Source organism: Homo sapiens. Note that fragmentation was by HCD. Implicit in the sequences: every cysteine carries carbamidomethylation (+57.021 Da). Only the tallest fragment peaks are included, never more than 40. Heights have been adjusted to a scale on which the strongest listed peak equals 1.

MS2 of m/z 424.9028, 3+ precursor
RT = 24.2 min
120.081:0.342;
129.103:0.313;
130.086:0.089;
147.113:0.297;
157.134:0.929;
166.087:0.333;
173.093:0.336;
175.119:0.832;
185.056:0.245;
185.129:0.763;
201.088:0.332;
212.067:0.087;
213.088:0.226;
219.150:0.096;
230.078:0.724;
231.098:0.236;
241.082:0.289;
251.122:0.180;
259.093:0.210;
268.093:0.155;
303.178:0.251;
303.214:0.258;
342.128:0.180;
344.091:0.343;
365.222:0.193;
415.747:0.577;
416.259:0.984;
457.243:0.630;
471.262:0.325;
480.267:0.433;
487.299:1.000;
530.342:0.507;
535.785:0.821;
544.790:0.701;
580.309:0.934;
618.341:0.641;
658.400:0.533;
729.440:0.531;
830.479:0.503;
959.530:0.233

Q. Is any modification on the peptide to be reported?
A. No modifications to list.

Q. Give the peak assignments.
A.
mz,ion
175.12,y1 +R
303.21,y2 +K
530.34,y4 +NL
658.40,y5 +Q
729.44,y6 +A
365.22,y6^2
830.48,y7 +T
415.75,y7^2
959.53,y8 +E
480.27,y8^2
544.79,y9^2 +E
580.31,y10^2 +A
185.13,b2 +LA
471.26,y8-H2O^2
535.79,y9-H2O^2
157.13,a2
173.09,internal-TA
201.09,internal-AE
213.09,internal-ET-H2O
231.10,internal-ET
241.08,internal-EE-H2O
259.09,internal-EE

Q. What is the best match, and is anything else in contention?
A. LAEETAQNLKR
Confidence: very strong

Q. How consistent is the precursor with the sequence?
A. Calc. m/z 424.9017, error +2.5 ppm.

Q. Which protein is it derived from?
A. Exocyst complex component 8 (EXOC8, Q8IYI6), residues 51 to 61.

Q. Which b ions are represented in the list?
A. b2.